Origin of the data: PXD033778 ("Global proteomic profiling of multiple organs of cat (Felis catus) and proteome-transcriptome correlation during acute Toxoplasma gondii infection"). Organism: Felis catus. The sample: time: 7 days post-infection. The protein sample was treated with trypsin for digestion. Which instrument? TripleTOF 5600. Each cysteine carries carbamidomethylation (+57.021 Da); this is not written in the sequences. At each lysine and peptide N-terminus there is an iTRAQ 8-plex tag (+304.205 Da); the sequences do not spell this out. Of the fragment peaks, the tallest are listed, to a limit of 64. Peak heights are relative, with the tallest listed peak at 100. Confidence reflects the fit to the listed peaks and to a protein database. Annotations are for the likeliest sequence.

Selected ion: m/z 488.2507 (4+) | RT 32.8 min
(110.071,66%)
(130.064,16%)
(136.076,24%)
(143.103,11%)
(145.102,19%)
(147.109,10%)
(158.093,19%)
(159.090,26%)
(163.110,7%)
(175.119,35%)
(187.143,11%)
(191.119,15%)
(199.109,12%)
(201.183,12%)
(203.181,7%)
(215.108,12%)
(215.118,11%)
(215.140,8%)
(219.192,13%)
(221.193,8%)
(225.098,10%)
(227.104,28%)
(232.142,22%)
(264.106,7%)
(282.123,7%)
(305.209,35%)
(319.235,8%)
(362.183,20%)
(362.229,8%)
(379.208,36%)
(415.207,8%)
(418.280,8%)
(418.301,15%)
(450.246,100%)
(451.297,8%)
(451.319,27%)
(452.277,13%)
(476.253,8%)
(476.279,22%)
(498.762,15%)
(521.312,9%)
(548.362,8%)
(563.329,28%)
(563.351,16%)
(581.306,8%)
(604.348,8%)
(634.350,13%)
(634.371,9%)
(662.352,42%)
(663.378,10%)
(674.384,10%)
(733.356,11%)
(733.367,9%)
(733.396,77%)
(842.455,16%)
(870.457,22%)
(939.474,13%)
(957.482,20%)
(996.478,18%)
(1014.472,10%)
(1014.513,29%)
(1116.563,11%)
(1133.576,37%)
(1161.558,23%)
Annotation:
imm. H 110.071
y1-NH3 158.093
imm. W 159.090
y1 175.119
internal PE-CO 199.109
y2-NH3 215.118
internal HS 225.098
internal PE 227.104
y2 232.142
y3-NH3 362.183
b1 362.229
y3 379.208
y4 450.246
b2 476.279
y5 563.329
a3 634.371
b3 662.352
b4 733.396
a5 842.455
b5 870.457
b6-H2O 939.474
b6 957.482
b7-H2O 996.478
b7 1014.513
a8 1133.576
b8 1161.558
Likeliest peptide: GNWAHSGFPEIAFGR 99%
Modified residues: only the fixed ones
Calculated mass: 1948.9851 Da
Error: -5.8 ppm
Share of listed intensity explained: 62%
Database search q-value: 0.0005
Protein match: DNA mismatch repair protein (MSH6, A0ABI7X665)
Protein positions: 453-467
Residues whose order the peaks leave open: P9-E10